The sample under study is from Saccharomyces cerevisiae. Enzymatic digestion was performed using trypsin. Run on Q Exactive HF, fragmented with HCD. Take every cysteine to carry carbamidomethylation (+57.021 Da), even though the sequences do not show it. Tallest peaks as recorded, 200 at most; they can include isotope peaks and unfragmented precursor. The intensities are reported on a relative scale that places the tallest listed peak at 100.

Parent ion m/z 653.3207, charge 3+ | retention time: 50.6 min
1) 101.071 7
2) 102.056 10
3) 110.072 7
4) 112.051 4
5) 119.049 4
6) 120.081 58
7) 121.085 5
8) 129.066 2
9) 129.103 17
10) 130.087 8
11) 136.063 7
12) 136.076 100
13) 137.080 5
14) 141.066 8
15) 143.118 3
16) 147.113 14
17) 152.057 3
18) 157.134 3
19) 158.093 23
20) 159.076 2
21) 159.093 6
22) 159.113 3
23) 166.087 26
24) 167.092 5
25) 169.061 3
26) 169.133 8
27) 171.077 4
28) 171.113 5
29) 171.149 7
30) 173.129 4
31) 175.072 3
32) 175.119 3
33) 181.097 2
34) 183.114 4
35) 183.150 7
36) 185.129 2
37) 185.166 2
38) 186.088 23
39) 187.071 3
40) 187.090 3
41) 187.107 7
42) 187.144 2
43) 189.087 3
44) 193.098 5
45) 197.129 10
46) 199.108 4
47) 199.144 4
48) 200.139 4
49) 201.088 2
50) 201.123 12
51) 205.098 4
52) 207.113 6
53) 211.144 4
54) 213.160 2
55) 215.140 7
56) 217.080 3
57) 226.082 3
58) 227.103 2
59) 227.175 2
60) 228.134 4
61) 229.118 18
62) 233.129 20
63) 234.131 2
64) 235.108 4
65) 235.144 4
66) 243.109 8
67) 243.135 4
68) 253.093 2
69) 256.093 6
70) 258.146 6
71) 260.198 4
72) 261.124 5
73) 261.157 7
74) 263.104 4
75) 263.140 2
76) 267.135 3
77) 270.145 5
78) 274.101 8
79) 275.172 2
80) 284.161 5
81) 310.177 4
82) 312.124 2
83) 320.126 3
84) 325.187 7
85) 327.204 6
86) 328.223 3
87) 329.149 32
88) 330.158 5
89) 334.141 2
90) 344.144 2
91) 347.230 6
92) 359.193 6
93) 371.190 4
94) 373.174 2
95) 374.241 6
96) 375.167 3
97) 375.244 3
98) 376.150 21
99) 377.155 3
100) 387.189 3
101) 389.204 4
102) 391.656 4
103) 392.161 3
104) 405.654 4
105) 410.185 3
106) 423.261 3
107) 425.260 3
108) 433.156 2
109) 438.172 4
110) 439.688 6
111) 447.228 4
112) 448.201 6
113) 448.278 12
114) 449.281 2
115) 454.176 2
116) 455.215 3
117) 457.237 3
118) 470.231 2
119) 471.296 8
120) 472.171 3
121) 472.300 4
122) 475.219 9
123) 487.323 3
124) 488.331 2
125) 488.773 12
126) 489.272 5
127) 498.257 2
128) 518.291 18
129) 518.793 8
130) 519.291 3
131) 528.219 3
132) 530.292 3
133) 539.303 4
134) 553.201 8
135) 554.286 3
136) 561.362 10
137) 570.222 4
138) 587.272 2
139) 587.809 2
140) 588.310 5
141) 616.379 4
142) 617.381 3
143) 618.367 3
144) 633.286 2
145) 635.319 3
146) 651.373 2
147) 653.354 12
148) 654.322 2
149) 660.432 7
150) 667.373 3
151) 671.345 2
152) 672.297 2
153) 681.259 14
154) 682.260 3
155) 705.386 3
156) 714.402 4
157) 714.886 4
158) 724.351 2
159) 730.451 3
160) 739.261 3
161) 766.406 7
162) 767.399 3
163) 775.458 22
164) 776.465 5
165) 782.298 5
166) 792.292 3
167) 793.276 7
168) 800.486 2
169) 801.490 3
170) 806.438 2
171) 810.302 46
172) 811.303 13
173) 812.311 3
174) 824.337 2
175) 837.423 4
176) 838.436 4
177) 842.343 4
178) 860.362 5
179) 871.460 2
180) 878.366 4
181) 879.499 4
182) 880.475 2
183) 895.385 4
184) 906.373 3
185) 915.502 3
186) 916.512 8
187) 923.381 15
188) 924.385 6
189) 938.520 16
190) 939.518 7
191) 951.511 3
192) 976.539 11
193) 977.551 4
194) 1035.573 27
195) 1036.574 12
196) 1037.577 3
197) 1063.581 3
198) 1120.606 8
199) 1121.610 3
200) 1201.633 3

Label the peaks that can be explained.
147.113 → y1 +K
260.198 → y2 +L
347.230 → y3 +S
448.278 → y4 +T
561.362 → y5 +I
660.432 → y6 +V
775.458 → y7 +D
938.520 → y8 +Y
1035.573 → y9 +P
518.291 → y9²⁺
186.088 → b2 +AN
438.172 → b4 +DH
553.201 → b5 +D
681.259 → b6 +Q
810.302 → b7 +E
405.654 → b7²⁺
923.381 → b8 +L
129.103 → y1-H2O
130.087 → y1-NH3
169.061 → b2-NH3
792.292 → b7-H2O
793.276 → b7-NH3
158.093 → a2
376.150 → PYD internal
475.219 → PYDV internal
101.071 → Imm-Q
102.056 → Imm-E
110.072 → Imm-H
136.076 → Imm-Y
137.080 → Imm-Y isotope
187.090 → b2 isotope
377.155 → PYD internal isotope
449.281 → y4 isotope
518.793 → y9²⁺ isotope
519.291 → y9²⁺ 2nd isotope
682.260 → b6 isotope
776.465 → y7 isotope
811.303 → b7 isotope
812.311 → b7 2nd isotope
924.385 → b8 isotope
939.518 → y8 isotope
1036.574 → y9 isotope
1037.577 → y9 2nd isotope

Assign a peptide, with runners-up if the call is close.
ANDHDQELPYDVITSLK
Match confidence: near certain, 99%

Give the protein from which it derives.
Coatomer subunit delta (RET2, P43621), residues 523 to 539.

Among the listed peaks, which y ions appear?
y1, y2, y3, y4, y5, y6, y7, y8 and y9.

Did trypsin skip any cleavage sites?
Missed cleavages: none.